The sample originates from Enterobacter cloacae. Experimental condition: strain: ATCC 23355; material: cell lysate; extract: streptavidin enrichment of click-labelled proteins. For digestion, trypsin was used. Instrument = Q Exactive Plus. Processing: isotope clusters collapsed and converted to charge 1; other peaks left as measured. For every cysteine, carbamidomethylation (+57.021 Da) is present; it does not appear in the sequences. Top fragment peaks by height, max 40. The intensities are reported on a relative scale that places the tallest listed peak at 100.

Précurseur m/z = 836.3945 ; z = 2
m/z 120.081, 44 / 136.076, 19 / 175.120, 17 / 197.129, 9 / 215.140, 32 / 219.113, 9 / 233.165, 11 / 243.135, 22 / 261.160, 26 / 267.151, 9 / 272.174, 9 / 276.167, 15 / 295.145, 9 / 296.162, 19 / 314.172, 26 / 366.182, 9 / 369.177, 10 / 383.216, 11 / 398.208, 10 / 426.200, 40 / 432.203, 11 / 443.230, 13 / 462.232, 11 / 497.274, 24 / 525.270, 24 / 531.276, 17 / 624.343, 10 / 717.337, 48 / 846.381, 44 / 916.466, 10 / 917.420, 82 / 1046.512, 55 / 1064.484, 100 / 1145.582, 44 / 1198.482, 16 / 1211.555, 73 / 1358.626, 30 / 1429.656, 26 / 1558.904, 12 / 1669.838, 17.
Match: EIAFFFAEGEVCPR
Reliability: high, 99%
Also possible: n/a
PTMs: only the fixed ones; Calculated mass: 1670.7763 Da; Precursor mass error: -1.1 ppm; Share of listed intensity explained: 63%; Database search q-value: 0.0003; Protein: Nucleoside diphosphate kinase (ndk, A0A4Q2ECW4); Position in protein: 128-141; Protein's organism: Enterobacter cloacae; Neutral mass: 1670.774 Da; Residues whose order the peaks leave open: E1-I2, G9-E10
Interpreted peaks: 1064.484 (y9); 917.420 (y8); 1211.555 (y10); 717.337 (y6); 120.081 (immonium F); 846.381 (y7); 215.140 (a2); 1358.626 (y11); 314.172 (b3); 1429.656 (y12); 243.135 (b2); 296.162 (b3-H2O); 531.276 (y4); 175.120 (y1); 443.230 (b4-H2O); 432.203 (y3); 295.145 (internal FF); 267.151 (internal FF-CO); 272.174 (y2); 366.182 (internal AFF); 219.113 (internal AF)